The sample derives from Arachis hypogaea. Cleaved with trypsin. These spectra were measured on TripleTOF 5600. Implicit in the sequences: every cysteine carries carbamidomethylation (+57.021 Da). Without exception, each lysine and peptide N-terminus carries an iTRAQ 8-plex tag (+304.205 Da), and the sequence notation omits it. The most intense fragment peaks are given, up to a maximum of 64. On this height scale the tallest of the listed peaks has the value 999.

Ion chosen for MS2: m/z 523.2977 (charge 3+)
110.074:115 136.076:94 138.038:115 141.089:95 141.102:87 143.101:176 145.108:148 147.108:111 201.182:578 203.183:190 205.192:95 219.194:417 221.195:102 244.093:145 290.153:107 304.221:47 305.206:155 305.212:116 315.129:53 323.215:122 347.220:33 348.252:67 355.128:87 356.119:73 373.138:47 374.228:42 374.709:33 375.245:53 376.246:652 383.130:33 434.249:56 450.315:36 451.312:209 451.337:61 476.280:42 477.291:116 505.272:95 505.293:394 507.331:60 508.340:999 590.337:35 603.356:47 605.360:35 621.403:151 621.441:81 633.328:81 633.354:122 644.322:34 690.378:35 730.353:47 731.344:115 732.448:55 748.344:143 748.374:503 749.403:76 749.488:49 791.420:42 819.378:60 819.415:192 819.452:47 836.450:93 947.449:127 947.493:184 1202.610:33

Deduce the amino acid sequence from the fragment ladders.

Precursor m/z 523.2977, charge 3+, neutral mass 1566.871 Da.

y ladder, read from the C-terminal end, beginning with water plus a proton (19.018):
y1 451.312: +432.294 = K(+304.21)
y2 508.340: +57.028 = G
y4 749.488: +241.148 = perhaps L/I + Q (order unknown)
From the final y ion to the full peptide (MH+): 818.39 = an unresolved gap

Series: b; read from: N-terminus; start: a proton (1.007):
b1 376.246: +375.239 = A with the terminal +304.21
b2 505.293: +129.047 = E
b3 633.354: +128.061 = Q
b4 748.374: +115.020 = D
b5 819.415: +71.041 = A

Combined: AEQDA<241.148>GK. These steps give only the mass of each gap.

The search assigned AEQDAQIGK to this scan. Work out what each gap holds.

Gap 241.148 -> QI (241.143)
Whole peptide: calculated 1566.883 Da, measured 1566.871.

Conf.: 99%
Ion assignments: y1 +K at 451.312 | y2 +G at 508.340 | y4 +QI at 749.488 | y4(2+) at 375.245 | b1 +A at 376.246 | b2 +E at 505.293 | b3 +Q at 633.354 | b4 +D at 748.374 | b5 +A at 819.415 | y4-17 at 732.448 | b4-18 at 730.353 | b4-17 at 731.344 | a1 at 348.252 | a2 at 477.291 | a3 at 605.360 | a5 at 791.420 | internal-QD at 244.093 | internal-QDA at 315.129 | internal-EQD-18 at 355.128 | internal-EQD at 373.138 | cleaved tag at 305.212